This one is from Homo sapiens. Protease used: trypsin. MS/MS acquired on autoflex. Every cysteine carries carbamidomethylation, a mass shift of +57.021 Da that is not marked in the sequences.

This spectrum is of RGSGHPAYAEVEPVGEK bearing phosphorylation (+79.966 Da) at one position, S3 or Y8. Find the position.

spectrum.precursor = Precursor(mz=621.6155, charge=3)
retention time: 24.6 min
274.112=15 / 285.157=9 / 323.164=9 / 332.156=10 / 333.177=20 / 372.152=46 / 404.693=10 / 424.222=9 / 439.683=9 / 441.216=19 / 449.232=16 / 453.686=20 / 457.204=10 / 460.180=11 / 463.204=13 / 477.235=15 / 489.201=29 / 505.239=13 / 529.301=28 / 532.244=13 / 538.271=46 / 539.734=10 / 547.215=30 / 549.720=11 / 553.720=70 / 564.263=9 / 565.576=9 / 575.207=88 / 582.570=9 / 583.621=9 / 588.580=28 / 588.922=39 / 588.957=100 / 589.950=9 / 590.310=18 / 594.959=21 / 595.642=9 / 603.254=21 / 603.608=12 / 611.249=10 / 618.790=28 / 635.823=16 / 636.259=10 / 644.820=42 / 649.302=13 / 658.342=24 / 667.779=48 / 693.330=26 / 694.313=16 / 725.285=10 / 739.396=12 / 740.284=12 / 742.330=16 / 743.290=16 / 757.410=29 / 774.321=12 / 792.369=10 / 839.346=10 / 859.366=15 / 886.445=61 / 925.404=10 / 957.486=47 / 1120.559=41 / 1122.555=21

The site turns out to be S3: RGS(+79.97)GHPAYAEVEPVGEK. Fits S3, not Y8: b7^2+ at 372.152, b5 at 575.207 and y12^2+ at 644.820.

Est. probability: 0.99
Assigned peaks: 323.164: b7-H3PO4^2+; 333.177: y3; 372.152: b7^2+; 404.693: b8-H3PO4^2+; 453.686: b8^2+; 477.235: b5-H3PO4; 489.201: b9^2+; 529.301: y5; 547.215: a5; 553.720: b10^2+; 575.207: b5; 588.957: p-H3PO4^3+; 603.254: b11^2+; 618.790: b12-H3PO4^2+; 635.823: y12-H2O^2+; 644.820: y12^2+; 658.342: y6; 667.779: b12^2+; 725.285: b7-H2O; 739.396: y7-H2O; 743.290: b7; 757.410: y7; 886.445: y8; 957.486: y9; 1120.559: y10